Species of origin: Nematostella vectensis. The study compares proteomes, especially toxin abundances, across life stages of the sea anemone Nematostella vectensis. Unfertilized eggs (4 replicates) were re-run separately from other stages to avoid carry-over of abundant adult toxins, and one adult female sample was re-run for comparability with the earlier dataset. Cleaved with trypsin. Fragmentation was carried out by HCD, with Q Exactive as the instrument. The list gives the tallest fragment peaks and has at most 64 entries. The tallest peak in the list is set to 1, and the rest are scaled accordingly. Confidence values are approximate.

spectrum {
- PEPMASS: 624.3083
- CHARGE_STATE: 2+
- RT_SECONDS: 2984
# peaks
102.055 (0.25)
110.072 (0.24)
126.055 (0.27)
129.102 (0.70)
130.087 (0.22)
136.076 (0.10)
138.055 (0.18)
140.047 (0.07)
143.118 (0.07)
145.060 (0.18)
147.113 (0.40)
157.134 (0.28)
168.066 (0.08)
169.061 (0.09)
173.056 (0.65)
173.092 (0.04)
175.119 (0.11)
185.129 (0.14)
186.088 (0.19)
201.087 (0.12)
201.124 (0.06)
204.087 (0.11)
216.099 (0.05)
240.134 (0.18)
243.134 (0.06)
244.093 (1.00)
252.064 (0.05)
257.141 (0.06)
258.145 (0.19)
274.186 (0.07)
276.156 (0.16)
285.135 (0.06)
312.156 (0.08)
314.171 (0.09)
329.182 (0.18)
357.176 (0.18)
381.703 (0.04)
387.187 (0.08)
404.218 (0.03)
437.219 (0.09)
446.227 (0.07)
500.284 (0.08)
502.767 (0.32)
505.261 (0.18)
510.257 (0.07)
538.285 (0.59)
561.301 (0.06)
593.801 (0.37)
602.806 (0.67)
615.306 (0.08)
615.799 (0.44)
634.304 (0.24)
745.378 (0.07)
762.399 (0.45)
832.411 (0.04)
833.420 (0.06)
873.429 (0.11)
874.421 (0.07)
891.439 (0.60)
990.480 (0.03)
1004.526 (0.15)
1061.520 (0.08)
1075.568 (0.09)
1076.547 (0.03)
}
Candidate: [Carbamyl]-EAIEKETQEK, probability 90%
Mods: carbamylation on the N-terminus
Formula: C51H86N14O22
Calculated monoisotopic mass: 1246.6041 Da
Organism: Nematostella vectensis
Observed mass: 1246.602 Da
Order not fixed by the main ion series: none
Assigned peaks: 147.113 y1 +K, 276.156 y2 +E, 404.218 y3 +Q, 505.261 y4 +T, 634.304 y5 +E, 762.399 y6 +K, 381.703 y6^2, 891.439 y7 +E, 446.227 y7^2, 1004.526 y8 +I, 502.767 y8^2, 1075.568 y9 +A, 538.285 y9^2, 173.056 b1 +[Carbamyl]-E, 244.093 b2 +A, 357.176 b3 +I, 129.102 y1-H2O, 130.087 y1-NH3, 258.145 y2-H2O, 387.187 y3-NH3, 745.378 y6-NH3, 873.429 y7-H2O, 874.421 y7-NH3, 437.219 y7-H2O^2, 145.060 a1, 216.099 a2, 329.182 a3, 615.306 p-H2O^2, 615.799 p-NH3^2, 157.134 int(AI-CO), 185.129 int(AI), 243.134 int(IE), 314.171 int(AIE), 102.055 E immonium